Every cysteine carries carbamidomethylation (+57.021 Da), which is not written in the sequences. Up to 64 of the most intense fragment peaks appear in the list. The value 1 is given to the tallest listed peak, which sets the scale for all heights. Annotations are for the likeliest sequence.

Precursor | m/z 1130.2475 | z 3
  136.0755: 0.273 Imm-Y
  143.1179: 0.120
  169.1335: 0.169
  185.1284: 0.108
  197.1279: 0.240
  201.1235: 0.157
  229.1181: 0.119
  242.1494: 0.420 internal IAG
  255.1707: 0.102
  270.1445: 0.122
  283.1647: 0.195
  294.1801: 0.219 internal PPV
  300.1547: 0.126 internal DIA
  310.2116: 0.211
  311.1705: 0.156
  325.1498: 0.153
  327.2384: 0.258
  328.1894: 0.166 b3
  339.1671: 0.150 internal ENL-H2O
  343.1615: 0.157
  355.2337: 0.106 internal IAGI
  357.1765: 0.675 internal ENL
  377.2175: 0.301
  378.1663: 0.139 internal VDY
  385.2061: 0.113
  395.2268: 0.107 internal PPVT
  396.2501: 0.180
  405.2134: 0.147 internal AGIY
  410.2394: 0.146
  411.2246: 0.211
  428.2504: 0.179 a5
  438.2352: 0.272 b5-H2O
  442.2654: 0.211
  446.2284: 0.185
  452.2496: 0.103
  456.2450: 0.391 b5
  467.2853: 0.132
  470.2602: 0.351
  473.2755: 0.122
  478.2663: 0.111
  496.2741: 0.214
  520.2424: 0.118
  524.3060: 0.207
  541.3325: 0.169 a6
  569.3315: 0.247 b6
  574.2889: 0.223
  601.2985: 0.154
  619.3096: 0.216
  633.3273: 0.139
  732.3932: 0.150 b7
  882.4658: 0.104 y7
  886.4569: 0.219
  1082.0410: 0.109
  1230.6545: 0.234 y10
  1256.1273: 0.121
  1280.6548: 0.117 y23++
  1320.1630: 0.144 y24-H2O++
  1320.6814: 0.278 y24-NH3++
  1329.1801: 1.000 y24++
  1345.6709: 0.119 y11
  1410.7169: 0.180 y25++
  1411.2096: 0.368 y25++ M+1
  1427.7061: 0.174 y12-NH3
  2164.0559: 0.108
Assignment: VDIAGIYPPVTTPFTATAEVDYGKLEENLHK
Est. probability: 90%
Elemental formula: C155H238N36O49
Calculated mass: 3387.7238 Da
Error: -0.9 ppm
Precursor neutral mass: 3387.721 Da

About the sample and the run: The sample analysed here came from Homo sapiens. The digest was prepared with trypsin. Acquired with HCD fragmentation.